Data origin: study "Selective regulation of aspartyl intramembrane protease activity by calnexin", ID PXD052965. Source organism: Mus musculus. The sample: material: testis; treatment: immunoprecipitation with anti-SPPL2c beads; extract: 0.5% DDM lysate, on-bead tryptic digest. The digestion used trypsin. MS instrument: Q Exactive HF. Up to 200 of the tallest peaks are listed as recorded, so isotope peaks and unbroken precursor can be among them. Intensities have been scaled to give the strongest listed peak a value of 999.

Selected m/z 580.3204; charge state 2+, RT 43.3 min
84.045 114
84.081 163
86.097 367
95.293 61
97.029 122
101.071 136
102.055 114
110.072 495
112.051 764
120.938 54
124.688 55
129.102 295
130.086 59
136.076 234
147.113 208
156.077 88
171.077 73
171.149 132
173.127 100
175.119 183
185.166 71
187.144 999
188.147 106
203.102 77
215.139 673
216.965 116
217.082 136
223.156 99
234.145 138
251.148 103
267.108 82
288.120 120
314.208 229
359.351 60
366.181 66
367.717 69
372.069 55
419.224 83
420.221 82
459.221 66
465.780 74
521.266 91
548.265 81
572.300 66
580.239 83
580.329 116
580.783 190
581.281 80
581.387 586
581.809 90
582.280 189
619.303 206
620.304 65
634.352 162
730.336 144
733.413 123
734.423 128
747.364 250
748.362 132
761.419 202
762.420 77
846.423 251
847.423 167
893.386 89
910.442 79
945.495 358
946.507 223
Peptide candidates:
1. TIVVQAEGQSK, probability 0.99
Mods: none; Theoretical neutral mass: 1158.6245 Da; Error: +1.5 ppm; Share of listed intensity explained: 48%; Bonds covered: 8 of 10; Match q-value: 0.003; Source protein: Coiled-coil domain-containing protein 40 (Ccdc40, Q8BI79)
Annotated peaks: y1 at 147.11, y2 at 234.15, y4 at 419.22, y5 at 548.27, y6 at 619.30, y7 at 747.36, y8 at 846.42, y9 at 945.50, b2 at 215.14, b3 at 314.21, y1-H2O at 129.10, y1-NH3 at 130.09, y7-NH3 at 730.34, a2 at 187.14, E-H2O immonium at 84.05, K-NH3 immonium at 84.08, L/I immonium at 86.10, Q immonium at 101.07, E immonium at 102.06, a2 isotope at 188.15, y6 isotope at 620.30, y7 isotope at 748.36, y8 isotope at 847.42, y9 isotope at 946.51